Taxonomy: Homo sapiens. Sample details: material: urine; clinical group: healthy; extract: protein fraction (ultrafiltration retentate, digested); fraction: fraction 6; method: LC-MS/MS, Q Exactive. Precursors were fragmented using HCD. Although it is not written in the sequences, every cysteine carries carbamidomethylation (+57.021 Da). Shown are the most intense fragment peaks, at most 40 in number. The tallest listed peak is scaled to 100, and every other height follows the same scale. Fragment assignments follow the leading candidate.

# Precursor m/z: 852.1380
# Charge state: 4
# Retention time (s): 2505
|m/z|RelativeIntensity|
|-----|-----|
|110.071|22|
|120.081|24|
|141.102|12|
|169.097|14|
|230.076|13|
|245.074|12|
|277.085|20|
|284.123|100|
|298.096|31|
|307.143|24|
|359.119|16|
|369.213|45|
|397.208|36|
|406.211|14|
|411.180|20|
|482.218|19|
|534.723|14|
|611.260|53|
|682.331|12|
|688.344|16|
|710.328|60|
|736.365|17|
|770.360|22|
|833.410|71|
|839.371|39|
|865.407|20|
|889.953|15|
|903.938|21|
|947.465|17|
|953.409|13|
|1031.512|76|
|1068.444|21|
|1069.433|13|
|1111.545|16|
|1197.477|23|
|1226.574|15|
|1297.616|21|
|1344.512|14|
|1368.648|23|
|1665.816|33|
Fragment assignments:
* 307.14 = y2
* 406.21 = y3
* 736.37 = y6
* 865.41 = y7
* 1111.55 = y9
* 1226.57 = y10
* 1297.62 = y11
* 1368.65 = y12
* 1665.82 = y15
* 833.41 = y15^2
* 889.95 = y16^2
* 947.47 = y17^2
* 1031.51 = y19^2
* 298.10 = b2
* 411.18 = b3
* 482.22 = b4
* 611.26 = b5
* 710.33 = b6
* 839.37 = b7
* 953.41 = b8
* 1068.44 = b9
* 534.72 = b9^2
* 1197.48 = b10
* 1344.51 = b11
* 682.33 = a6
* 141.10 = int PA-28
* 169.10 = int PA
* 230.08 = int ND
* 245.07 = int DE
* 277.09 = int EM[+15.9949]
* 284.12 = int PAD
* 359.12 = int END
* 369.21 = int PSLA
* 397.21 = int PADL
* 110.07 = imm(H)
* 120.08 = imm(F)
Proposed sequence: HCIAEVENDEM[+15.9949]PADLPSLAADFVESKDVCK, secure, 99%
Modified residues: oxidation on M11; Formula: C143H225N37O53S3; Monoisotopic mass: 3404.5211 Da; Mass error: +0.5 ppm; Share of listed intensity explained: 93%; Cleavages seen: 21 of 29; Precursor neutral mass: 3404.523 Da; Residues the ladder does not order: H1-C2, P12-A13, P16-L18, F22-V23, S25-D27, C29-K30